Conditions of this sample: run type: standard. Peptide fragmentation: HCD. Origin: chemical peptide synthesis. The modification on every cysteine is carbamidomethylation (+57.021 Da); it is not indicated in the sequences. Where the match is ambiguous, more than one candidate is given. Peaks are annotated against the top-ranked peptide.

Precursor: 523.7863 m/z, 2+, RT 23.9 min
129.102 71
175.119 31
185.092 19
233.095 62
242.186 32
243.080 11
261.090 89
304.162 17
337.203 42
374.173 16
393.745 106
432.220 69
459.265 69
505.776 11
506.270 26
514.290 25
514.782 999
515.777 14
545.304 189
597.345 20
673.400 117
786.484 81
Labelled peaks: y1 (175.119) | y2 (304.162) | y3 (432.220) | y4 (545.304) | y5 (673.400) | y5^2+ (337.203) | y6 (786.484) | y6^2+ (393.745) | y7^2+ (459.265) | b2 (261.090) | b3 (374.173) | b2-H2O (243.080) | b5-H2O (597.345) | a2 (233.095) | parent-H2O^2+ (514.782) | internal-LK (242.186)
Top candidate: EMLKLQER
How sure: confident
Also possible: none found
Modified residues: none; Formula: C44H79N13O14S; Mass error: -0.9 ppm; Share of listed intensity explained: 92%; Bond coverage: 7 of 7; Precursor neutral mass: 1045.558 Da; Stretches of unproven order: none